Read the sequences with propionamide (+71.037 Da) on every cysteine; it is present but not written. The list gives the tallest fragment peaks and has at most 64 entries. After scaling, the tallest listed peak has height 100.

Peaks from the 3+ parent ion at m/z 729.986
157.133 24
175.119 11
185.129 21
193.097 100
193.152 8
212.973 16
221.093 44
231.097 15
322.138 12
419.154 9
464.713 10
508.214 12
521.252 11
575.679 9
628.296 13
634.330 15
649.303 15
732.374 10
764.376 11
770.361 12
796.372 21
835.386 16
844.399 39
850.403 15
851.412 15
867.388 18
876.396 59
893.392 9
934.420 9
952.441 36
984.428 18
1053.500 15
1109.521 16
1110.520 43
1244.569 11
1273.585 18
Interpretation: GYTDPDTGHTM(+15.99)SLFQAM(+15.99)QR, very high
PTMs: oxidation on M11 and oxidation on M17; Monoisotopic mass: 2186.9361 Da; Cleavages seen: 9 of 18; Protein match: Epiplakin 1 (EPPK1, A0A3Q1LMV9); Species: Bos taurus
Annotation:
y1: 175.119
a2: 193.097
b2: 221.093
b3: 322.138
b4-H2O: 419.154
int. PDTGH: 508.214
y4: 521.252
y5: 649.303
y6-CH4SO: 732.374
y13(2+): 770.361
y6: 796.372
y15-CH4SO(2+): 844.399
y15-H2O(2+): 867.388
y15(2+): 876.396
y17(2+): 984.428
y10: 1244.569

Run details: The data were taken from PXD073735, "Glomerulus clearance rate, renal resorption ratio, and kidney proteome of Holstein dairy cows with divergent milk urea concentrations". Organism: Bos taurus. Sample details: strain: German Holstein; material: kidney cortex and medulla; medium: total mixed ration, 15% crude protein. For digestion, trypsin was used. MS/MS acquired on Q Exactive HF.